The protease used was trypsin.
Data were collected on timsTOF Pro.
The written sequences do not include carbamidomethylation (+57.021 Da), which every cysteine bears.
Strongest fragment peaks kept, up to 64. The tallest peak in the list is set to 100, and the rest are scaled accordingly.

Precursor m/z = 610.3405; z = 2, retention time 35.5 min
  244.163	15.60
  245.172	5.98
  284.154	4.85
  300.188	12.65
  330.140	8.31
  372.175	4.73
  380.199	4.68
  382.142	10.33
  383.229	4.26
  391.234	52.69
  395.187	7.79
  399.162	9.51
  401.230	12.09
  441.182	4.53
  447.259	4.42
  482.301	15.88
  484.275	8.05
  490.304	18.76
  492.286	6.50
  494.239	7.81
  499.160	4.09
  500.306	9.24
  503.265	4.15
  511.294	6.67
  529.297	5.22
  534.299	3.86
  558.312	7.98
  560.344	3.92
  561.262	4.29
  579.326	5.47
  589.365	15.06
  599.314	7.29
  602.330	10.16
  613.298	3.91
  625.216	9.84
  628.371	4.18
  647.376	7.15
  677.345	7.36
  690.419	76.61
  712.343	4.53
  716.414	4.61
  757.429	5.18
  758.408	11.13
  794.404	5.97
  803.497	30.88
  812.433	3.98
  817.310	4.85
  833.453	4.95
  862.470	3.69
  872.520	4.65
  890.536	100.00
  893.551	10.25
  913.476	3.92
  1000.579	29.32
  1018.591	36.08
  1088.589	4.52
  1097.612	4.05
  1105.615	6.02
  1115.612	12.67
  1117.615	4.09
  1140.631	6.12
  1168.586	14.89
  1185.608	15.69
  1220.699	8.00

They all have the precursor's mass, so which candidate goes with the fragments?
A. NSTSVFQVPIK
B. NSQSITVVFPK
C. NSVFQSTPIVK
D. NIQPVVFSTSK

B
The number of matched b and y ions is 2 for A, 10 for B, 2 for C and 1 for D.

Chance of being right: 99%
Assigned peaks: 244.163 y2, 330.140 b3, 391.234 y3, 399.162 b4-H2O, 447.259 TVVF internal, 490.304 y4, 589.365 y5, 613.298 b6-H2O, 690.419 y6, 803.497 y7, 872.520 y8-H2O, 890.536 y8, 1000.579 y9-H2O, 1018.591 y9, 1088.589 y10-NH3, 1105.615 y10